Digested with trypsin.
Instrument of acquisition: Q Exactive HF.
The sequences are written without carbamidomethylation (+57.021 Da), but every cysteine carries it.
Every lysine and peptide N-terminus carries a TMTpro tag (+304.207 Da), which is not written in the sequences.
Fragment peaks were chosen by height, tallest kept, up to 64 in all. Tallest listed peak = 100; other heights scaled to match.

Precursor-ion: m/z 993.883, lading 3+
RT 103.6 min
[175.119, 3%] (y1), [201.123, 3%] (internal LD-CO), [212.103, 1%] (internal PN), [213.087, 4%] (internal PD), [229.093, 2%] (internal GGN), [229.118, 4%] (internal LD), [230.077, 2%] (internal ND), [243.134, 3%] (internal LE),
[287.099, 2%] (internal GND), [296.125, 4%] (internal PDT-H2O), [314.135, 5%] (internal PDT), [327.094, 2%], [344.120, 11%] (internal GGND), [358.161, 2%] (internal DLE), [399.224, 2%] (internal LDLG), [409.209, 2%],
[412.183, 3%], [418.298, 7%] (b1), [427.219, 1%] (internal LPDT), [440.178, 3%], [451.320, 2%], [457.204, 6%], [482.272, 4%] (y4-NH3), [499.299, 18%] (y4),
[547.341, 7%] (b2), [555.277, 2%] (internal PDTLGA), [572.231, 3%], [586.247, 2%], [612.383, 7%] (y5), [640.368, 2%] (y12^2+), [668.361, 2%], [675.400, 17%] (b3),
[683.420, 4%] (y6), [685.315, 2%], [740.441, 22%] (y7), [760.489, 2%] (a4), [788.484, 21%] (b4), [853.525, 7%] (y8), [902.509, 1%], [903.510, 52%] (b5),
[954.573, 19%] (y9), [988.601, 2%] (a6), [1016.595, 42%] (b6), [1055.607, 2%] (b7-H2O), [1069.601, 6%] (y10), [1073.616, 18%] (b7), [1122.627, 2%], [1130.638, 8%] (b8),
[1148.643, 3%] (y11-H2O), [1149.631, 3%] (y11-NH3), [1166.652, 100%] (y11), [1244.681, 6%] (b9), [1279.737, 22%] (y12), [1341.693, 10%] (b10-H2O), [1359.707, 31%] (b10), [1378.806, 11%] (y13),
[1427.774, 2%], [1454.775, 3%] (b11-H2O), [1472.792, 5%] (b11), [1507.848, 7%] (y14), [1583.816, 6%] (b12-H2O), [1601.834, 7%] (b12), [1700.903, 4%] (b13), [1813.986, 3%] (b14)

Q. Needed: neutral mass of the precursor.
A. Subtract 1.00728 from the m/z and multiply the result by 3: 2978.627 Da.

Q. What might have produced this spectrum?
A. LEQLDLGGNDLEVLPDTLGALPNLR 99%

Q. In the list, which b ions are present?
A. b1, b2, b3, b4, b5, b6, b7, b8, b9, b10, b11, b12, b13 and b14.

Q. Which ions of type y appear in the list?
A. y1, y4, y5, y6, y7, y8, y9, y10, y11, y12, y13 and y14.

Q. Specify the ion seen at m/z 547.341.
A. That's b2 at m/z 547.341, in other words the first 2 residues (LE), charge 1+.

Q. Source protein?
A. Scribble planar cell polarity protein (Scrib, A0ABK0LKA1), residues 176 to 200; the same sequence is also encoded elsewhere (other genes: 1).